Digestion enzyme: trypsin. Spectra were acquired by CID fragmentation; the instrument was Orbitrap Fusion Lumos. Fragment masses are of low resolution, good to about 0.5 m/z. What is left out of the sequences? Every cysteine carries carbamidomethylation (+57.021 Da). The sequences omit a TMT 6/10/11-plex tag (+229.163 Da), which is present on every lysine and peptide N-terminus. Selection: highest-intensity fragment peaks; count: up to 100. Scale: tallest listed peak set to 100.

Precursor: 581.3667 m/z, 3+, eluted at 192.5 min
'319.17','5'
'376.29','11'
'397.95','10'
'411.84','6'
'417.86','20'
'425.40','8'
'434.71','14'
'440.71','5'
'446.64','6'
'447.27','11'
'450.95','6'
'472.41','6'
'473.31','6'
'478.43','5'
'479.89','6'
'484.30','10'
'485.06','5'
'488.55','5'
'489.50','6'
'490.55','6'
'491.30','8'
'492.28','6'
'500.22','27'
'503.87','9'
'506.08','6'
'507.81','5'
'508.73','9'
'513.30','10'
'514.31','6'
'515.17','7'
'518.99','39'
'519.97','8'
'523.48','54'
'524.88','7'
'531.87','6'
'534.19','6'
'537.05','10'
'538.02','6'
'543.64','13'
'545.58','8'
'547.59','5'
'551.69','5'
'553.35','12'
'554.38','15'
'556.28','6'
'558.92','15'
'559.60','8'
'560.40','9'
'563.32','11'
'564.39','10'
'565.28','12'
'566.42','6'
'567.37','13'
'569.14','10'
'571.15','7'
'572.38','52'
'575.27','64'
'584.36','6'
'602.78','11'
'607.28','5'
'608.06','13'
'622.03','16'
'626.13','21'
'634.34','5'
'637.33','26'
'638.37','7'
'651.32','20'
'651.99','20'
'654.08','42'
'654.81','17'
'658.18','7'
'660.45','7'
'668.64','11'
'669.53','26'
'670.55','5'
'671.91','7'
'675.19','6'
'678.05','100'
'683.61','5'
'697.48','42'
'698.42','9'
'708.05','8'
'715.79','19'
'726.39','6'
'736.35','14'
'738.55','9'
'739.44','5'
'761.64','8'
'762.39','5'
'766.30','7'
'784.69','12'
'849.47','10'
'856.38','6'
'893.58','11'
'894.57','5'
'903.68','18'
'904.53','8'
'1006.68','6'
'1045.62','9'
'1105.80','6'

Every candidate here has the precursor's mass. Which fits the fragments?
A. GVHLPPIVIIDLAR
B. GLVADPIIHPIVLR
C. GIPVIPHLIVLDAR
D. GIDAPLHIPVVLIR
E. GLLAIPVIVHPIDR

E. Match counts for b and y ions: 4 for A, 5 for B, 3 for C, 8 for D and 18 for E.

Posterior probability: 99%
Labelled peaks: p-H2O+++ (575.27), y9++ (523.48), b5 (697.48), y4 (500.22), y5 (637.33), b10++ (622.03), y6 (736.35), b13++ (784.69), b9++ (553.35), b7 (893.58), b7++ (447.27), y7 (849.47), b3 (513.30), y9 (1045.62), b5 isotope (698.42), b8++ (503.87), y7++ (425.40), y12++ (671.91), y5 isotope (638.37), b8 (1006.68), b4 (584.36), b9 (1105.80), b7 isotope (894.57)